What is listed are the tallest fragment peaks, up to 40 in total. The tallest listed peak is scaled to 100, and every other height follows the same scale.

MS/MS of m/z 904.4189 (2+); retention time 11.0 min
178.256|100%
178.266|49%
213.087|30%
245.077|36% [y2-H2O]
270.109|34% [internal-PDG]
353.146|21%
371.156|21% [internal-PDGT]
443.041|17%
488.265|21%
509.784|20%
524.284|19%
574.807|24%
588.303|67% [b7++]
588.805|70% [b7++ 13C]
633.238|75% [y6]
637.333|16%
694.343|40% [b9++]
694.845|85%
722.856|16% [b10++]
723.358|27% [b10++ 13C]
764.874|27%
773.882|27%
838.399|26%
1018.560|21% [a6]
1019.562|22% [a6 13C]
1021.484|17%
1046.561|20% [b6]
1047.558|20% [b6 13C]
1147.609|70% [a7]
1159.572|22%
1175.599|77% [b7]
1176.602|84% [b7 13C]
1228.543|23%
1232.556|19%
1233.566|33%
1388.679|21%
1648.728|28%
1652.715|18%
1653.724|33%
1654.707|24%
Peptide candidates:
1) [TMTpro]-QREEQAEPDGTED 80%
Precursor neutral mass: 1806.823 Da

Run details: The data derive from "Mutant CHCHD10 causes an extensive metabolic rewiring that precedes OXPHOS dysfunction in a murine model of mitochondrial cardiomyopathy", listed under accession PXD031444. Sample: Mus musculus. The sample: material: heart. Protein digestion was performed with trypsin. Spectra from Orbitrap Fusion Lumos, fragmentation method HCD.